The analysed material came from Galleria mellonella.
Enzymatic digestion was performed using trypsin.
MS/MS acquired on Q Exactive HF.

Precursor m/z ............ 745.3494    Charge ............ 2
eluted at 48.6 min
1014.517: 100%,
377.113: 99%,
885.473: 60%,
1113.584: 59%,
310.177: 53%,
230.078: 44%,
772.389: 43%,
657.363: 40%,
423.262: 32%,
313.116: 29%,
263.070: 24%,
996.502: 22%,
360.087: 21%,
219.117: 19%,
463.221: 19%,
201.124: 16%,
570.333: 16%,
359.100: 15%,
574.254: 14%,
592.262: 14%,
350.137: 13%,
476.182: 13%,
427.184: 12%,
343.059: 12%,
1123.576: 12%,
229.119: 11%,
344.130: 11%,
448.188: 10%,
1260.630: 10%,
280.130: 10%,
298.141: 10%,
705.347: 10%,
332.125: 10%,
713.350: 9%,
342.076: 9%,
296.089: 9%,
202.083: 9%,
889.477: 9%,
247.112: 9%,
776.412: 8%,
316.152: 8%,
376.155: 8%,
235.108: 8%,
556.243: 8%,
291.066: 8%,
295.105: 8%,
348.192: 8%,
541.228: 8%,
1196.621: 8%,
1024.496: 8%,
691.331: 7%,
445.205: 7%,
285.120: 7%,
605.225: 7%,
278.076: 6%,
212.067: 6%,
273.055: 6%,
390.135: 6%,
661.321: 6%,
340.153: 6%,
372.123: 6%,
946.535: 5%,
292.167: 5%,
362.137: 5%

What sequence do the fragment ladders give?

Precursor neutral mass is 1488.684 Da (m/z 745.3494, charge state 2+).

Start at 19.018 (water plus a proton) and follow the y series from the C-terminus:
y2 310.177: +291.159 = a mass that would fit K + Y
y3 423.262: +113.085 = L/I
y4 570.333: +147.071 = F
y5 657.363: +87.030 = S
y6 772.389: +115.026 = D
y7 885.473: +113.084 = L/I
y8 1014.517: +129.044 = E
y9 1113.584: +99.067 = V
y10 1260.630: +147.046 = M(+15.99)
Difference between MH+ and the last y ion: 229.06 = a mass that would fit D + N

b ions: N-terminus first, starting mass one proton (1.007):
b2 230.078: +229.071 = a mass that would fit D + N
b3 377.113: +147.035 = M(+15.99)
b4 476.182: +99.069 = V
b5 605.225: +129.043 = E

So far the sequence reads [229.071 Da]M[Oxidation]VELDSFL[291.159 Da], with masses in place of the unread parts. Any L could be I.

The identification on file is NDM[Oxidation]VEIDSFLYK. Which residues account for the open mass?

229.071: ND, 229.070 by calculation
291.159: YK, 291.158 by calculation
The peptide's calculated mass is 1488.681 Da.

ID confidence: confident
Ions assigned: 201.12: VE-CO internal; 202.08: a2; 212.07: b2-H2O; 219.12: M[Oxidation]V-CO internal; 229.12: VE internal; 230.08: b2; 235.11: SF internal; 247.11: M[Oxidation]V internal; 263.07: DM[Oxidation] internal; 292.17: y2-H2O; 298.14: IDS-H2O internal; 310.18: y2; 313.12: b3-CH4SO; 316.15: IDS internal; 332.13: DSF-H2O internal; 348.19: SFL internal; 350.14: DSF internal; 359.10: b3-H2O; 360.09: b3-NH3; 362.14: DM[Oxidation]V internal; 376.16: M[Oxidation]VE internal; 377.11: b3; 423.26: y3; 448.19: a4; 463.22: IDSF internal; 476.18: b4; 541.23: b5-CH4SO; 570.33: y4; 605.23: b5; 657.36: y5; 713.35: p-CH4SO^2; 772.39: y6; 885.47: y7; 996.50: y8-H2O; 1014.52: y8; 1113.58: y9; 1196.62: y10-CH4SO; 1260.63: y10